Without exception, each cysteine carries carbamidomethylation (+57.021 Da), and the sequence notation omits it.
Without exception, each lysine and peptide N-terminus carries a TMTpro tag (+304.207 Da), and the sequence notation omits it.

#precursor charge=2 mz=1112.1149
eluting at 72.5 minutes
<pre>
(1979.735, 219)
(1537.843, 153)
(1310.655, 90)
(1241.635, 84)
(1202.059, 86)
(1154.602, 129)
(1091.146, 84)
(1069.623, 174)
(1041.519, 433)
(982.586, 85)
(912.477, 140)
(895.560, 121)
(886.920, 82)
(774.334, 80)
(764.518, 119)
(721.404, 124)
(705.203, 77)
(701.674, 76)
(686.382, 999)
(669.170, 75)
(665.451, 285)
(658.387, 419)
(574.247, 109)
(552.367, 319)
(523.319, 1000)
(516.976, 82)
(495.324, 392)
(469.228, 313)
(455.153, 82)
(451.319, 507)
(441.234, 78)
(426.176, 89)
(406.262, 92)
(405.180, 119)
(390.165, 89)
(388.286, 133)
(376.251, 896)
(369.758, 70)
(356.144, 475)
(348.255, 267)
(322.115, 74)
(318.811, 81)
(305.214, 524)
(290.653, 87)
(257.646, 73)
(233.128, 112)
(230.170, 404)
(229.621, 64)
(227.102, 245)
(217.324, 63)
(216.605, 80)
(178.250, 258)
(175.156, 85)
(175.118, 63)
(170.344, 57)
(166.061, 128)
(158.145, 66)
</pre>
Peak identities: 227.10 = internal PE | 305.21 = intact tag | 348.26 = a1 | 356.14 = internal PEE | 376.25 = b1 | 390.17 = internal YPE | 405.18 = internal SSMV | 451.32 = y1 | 469.23 = internal PEEI | 495.32 = a2 | 523.32 = b2 | 552.37 = y2 | 658.39 = a3 | 665.45 = y3 | 686.38 = b3 | 764.52 = y4 | 895.56 = y5 | 912.48 = b5 | 982.59 = y6 | 1041.52 = b6 | 1069.62 = y7 | 1154.60 = b7 | 1241.64 = b8 | 1310.66 = b9-H2O | 1537.84 = y11
Shortlist:
1. AFYPEEISSMVLTK | very high, 99%
Formula: C90[13C]14H165N17[15N]4O29S
Calculated mass: 2222.2154 Da
Precursor error: -0.1 ppm
Matched intensity: 72%
Bonds covered: 12 of 13
Precursor neutral mass: 2222.215 Da
Order not fixed by the main ion series: P4-E5

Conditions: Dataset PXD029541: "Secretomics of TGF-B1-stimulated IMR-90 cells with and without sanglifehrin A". Source organism: Homo sapiens. Conditions of this sample: strain: IMR-90; material: lung fibroblast culture supernatant (secretome); method: TMT multiplexed, Orbitrap Fusion Lumos; extract: tryptic peptides. Protease: trypsin.